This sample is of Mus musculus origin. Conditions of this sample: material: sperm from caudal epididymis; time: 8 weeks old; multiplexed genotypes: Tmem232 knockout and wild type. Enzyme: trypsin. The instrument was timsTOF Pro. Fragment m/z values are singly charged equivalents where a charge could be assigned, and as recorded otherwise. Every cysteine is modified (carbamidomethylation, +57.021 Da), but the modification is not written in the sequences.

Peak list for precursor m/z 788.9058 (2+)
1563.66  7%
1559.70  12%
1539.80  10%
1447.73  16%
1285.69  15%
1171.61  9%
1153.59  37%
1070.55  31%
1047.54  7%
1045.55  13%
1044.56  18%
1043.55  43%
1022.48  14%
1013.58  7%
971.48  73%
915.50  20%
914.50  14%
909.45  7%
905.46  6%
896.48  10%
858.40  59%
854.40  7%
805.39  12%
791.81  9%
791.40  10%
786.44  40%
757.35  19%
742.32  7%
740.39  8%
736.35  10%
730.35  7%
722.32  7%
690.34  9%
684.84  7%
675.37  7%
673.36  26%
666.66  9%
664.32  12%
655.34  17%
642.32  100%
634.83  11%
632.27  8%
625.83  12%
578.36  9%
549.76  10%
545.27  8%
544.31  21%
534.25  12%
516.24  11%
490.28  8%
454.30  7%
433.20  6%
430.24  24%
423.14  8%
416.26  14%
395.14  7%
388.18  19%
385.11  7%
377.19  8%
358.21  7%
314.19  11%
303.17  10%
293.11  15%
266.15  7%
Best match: EYLQEQLEQLQR (confidence 99%)
PTMs: none | Molecular formula: C68H109N19O24 | Theoretical neutral mass: 1575.7893 Da | Share of listed intensity explained: 31% | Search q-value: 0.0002 | Order not fixed by the main ion series: Q11-R12
Labelled peaks: 303.17: y2+, 416.26: y3+, 544.31: y4+, 673.36: y5+, 786.44: y6+, 914.50: y7+, 1043.55: y8+, 1171.61: y9+, 1447.73: y11+, 293.11: b2+, 534.25: b4+, 655.34: y5-H2O+, 896.48: y7-H2O+, 1153.59: y9-H2O+, 388.18: b3-H2O+, 516.24: b4-H2O+